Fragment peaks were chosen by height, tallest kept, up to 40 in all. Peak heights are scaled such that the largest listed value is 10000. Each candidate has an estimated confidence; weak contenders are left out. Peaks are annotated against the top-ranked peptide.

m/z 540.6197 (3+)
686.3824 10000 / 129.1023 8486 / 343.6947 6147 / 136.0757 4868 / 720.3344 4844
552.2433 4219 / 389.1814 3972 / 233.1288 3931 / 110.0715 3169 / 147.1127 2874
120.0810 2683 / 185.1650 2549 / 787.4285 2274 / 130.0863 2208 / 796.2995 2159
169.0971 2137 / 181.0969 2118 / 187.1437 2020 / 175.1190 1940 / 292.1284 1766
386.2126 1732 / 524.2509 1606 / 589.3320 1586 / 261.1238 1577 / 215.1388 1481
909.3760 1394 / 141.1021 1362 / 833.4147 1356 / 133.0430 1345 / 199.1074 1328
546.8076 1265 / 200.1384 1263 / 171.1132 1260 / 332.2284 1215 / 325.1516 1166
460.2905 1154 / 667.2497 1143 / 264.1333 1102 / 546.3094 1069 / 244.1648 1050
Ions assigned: 147.11 y1 +K; 332.23 y2 +K(cam); 460.29 y3 +Q; 589.33 y4 +E; 686.38 y5 +P; 343.69 y5++; 787.43 y6 +T; 261.12 b2 +PY; 389.18 b3 +Q; 552.24 b4 +Y; 720.33 b6 +PA; 833.41 b7 +L; 129.10 y1-H2O; 130.09 y1-NH3; 233.13 a2; 524.25 a4; 141.10 int. PA-CO; 169.10 int. PA; 171.11 int. TP-CO; 181.10 int. TP-H2O; 187.14 int. LT-CO; 199.11 int. TP; 215.14 int. LT; 264.13 int. YQ-CO; 292.13 int. YQ; 136.08 immonium Y
Candidates, best first:
1) PYQYPALTPEQK(cam)K [90%]
Modifications: carbamidomethylation on K12
Formula: C75H114N18O22
Calculated mass: 1618.8355 Da
Precursor error: +1.1 ppm
Explained intensity: 76%
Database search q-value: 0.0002
Protein: Fructose-bisphosphate aldolase A (ALDOA, P04075)
Location: 2-14

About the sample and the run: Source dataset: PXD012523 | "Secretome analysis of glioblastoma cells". Biological source: Homo sapiens. Conditions of this sample: strain: LN308 glioblastoma cell line; material: conditioned medium (secretome); medium: serum-free DMEM; extract: ethanol-precipitated proteins, tryptic digest. The enzyme used for digestion was trypsin. The peptide ions were fragmented by HCD; the mass spectrometer was Q Exactive.